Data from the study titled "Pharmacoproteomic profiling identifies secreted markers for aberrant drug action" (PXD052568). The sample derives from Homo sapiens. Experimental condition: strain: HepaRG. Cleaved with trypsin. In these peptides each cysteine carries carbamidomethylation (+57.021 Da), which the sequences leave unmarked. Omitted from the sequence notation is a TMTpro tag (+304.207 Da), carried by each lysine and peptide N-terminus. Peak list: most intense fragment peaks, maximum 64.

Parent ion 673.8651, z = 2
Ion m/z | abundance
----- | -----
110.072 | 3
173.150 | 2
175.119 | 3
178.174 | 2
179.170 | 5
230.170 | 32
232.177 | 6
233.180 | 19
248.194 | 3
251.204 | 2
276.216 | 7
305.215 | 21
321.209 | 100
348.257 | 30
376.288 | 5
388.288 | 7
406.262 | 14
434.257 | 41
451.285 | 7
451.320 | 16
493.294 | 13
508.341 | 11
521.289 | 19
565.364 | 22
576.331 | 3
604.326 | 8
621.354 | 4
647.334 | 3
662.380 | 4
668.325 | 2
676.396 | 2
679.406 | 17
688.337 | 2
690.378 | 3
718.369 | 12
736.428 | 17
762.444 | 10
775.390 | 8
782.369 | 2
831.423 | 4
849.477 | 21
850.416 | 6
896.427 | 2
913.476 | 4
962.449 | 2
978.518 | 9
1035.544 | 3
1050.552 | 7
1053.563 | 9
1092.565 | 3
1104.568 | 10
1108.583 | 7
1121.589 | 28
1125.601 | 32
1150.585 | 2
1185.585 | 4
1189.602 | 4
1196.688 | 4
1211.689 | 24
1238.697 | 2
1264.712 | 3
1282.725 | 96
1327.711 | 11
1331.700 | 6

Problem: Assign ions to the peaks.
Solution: 451.32 y1 +K | 508.34 y2 +G | 565.36 y3 +G | 679.41 y4 +N | 913.48 y6 +SM(+15.99) | 434.26 b1 +E | 521.29 b2 +S | 668.33 b3 +M(+15.99) | 782.37 b4 +N | 662.38 y4-NH3 | 762.44 y5-CH4SO | 849.48 y6-CH4SO | 604.33 b3-CH4SO | 718.37 b4-CH4SO | 775.39 b5-CH4SO | 406.26 a1 | 493.29 a2 | 305.22 tag ion

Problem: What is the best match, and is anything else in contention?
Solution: ESM(+15.99)NGGK
P(correct): 99%
Could also be: none in contention

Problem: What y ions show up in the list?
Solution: y1, y2, y3, y4 and y6.

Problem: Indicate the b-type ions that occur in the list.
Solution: b1, b2, b3 and b4.

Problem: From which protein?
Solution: Aldehyde dehydrogenase 1A1 (ALDH1A1, P00352), residues 107 to 113.

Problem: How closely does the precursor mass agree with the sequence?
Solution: theoretical_mz=673.8651; error=0.0 ppm.